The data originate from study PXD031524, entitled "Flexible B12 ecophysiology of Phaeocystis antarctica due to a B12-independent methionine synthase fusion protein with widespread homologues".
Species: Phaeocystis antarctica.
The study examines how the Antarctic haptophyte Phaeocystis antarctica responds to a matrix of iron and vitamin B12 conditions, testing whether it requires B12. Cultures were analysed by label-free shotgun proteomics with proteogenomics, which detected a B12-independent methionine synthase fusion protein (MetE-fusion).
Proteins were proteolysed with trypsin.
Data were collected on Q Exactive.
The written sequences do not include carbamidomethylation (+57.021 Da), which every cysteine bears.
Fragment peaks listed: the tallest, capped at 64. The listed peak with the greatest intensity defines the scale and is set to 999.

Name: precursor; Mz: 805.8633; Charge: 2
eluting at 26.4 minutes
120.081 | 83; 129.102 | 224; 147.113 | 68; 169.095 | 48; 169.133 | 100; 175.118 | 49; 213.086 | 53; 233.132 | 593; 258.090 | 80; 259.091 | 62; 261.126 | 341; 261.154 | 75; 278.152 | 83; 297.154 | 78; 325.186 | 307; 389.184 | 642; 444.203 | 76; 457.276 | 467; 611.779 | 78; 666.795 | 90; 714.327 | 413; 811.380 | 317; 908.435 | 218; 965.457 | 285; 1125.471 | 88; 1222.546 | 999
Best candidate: M(ox)IQPCGPPPPKEED
Conf.: 99%
Close rivals: none in contention
Chemical formula: C68H107N17O24S2; Backbone bonds with an ion: 6 of 13; Precursor neutral mass: 1609.712 Da
Matched peaks: 233.132 is a2, 258.090 is int. PC, 259.091 is int. EE, 261.126 is b2, 325.186 is b3-64, 389.184 is b3, 611.779 is y11^2, 666.795 is y12-18^2, 714.327 is y6, 811.380 is y7, 908.435 is y8, 965.457 is y9, 1222.546 is y11